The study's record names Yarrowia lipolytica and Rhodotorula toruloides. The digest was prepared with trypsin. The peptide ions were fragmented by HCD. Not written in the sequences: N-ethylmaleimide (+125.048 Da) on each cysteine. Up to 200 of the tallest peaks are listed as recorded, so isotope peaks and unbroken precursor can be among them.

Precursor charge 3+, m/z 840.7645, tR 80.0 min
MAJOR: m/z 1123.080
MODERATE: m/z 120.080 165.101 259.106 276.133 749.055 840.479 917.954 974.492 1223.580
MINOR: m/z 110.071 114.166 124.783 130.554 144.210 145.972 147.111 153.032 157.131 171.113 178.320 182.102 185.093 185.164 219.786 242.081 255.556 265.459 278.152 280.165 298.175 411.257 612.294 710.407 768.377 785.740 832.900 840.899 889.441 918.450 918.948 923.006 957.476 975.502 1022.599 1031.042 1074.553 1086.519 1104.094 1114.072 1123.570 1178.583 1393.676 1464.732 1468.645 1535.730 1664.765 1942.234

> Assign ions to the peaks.
110.07 H immonium, 120.08 F immonium, 147.11 y1, 171.11 internal-IG, 185.09 internal-PS, 259.11 b2-NH3, 276.13 b2, 278.15 y2, 280.17 internal-PSL-H2O, 298.18 internal-PSL, 411.26 internal-PSLI, 612.29 y10²⁺, 749.06 y21³⁺, 768.38 y14²⁺, 832.90 y15²⁺, 889.44 y16²⁺, 917.95 y17²⁺, 918.45 y17²⁺+i, 918.95 y17²⁺+2i, 957.48 y8, 974.49 y18²⁺, 1031.04 y19²⁺, 1074.55 y20²⁺, 1086.52 y9, 1114.07 y21-H2O²⁺, 1123.08 y21²⁺, 1178.58 b22-H2O²⁺, 1223.58 y10, 1393.68 y12, 1464.73 y13, 1535.73 y14, 1664.77 y15

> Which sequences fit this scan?
FQPSLIGLEAAGIHETTYNSIMK
Estimated probability: 99%
Could also be: -